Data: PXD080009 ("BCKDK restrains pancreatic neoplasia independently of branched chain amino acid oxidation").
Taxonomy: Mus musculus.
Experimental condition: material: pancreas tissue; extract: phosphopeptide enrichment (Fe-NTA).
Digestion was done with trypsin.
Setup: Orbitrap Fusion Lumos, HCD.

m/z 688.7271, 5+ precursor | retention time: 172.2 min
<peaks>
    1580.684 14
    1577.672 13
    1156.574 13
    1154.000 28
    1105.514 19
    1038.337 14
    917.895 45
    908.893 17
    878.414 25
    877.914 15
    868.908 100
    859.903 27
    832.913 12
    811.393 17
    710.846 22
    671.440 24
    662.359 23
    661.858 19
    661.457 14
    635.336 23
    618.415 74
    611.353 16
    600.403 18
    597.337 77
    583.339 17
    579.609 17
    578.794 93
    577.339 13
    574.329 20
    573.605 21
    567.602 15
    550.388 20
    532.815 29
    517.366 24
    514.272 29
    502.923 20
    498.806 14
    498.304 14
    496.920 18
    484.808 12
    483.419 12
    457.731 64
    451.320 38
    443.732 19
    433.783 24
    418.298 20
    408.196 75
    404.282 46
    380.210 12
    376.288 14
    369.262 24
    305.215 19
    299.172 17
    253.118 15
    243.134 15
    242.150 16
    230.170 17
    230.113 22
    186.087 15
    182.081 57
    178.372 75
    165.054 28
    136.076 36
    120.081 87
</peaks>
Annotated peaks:
y1	182.08
y2	253.12
b4++	408.20
b5++	457.73
b6++	514.27
b7	1156.57
b7++	578.79
b8++	635.34
b16++	1154.00
internal IGQ	299.17
immonium Y	136.08
whole tag	305.22
Match: (tmtpro)-DHEEVLEIPDRDS(ph)EEELENIIGQIAY
Assignment confidence: 90%
Chemical formula: C139[13C]7H229N34[15N]2O57P | Intensity explained: 26% | From protein: Band 3 anion transport protein (Slc4a1, P04919) | Location: 6-31 | Species: Mus musculus | Observed mass: 3438.599 Da | Stretches of unproven order: D1-E4, P9-E16, L17-I24